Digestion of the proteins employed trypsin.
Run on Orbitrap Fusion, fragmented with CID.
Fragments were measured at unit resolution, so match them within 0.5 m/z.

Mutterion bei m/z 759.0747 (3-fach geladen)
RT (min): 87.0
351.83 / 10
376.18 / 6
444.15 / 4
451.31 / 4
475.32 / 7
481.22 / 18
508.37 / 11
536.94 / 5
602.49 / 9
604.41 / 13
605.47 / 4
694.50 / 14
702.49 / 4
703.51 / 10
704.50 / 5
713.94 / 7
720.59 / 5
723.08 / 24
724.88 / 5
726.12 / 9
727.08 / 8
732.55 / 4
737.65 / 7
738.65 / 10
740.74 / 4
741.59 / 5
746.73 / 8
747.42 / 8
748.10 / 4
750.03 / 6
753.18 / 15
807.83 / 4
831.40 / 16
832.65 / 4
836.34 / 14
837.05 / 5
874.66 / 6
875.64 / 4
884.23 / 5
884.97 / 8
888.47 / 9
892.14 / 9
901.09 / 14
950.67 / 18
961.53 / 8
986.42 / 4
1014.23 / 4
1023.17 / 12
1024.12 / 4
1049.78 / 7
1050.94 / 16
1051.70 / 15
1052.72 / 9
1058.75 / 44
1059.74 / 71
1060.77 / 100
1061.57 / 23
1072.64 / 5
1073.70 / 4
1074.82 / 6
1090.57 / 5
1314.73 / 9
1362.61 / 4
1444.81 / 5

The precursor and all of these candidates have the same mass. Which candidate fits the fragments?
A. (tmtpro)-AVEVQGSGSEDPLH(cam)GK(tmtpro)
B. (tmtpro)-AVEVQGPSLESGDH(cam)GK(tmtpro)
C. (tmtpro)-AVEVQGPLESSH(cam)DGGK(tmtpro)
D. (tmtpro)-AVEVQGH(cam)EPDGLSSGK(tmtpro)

(tmtpro)-AVEVQGPSLESGDH(cam)GK(tmtpro), candidate B.

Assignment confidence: 90%
Fragment matches:
  351.83 y3²⁺
  376.18 b1
  451.31 y1
  475.32 b2
  481.22 y6²⁺
  508.37 y2
  602.49 y8²⁺
  604.41 b3
  605.47 b3 13C
  694.50 y10²⁺
  702.49 y3
  703.51 b4
  704.50 b4 13C
  723.08 y11²⁺
  753.18 parent-H2O³⁺
  831.40 b5
  836.34 y13²⁺
  874.66 y5
  875.64 y5 13C
  888.47 b6
  892.14 y14-H2O²⁺
  901.09 y14²⁺
  950.67 y15²⁺
  961.53 y6
  1090.57 y7
  1314.73 b10
  1444.81 y11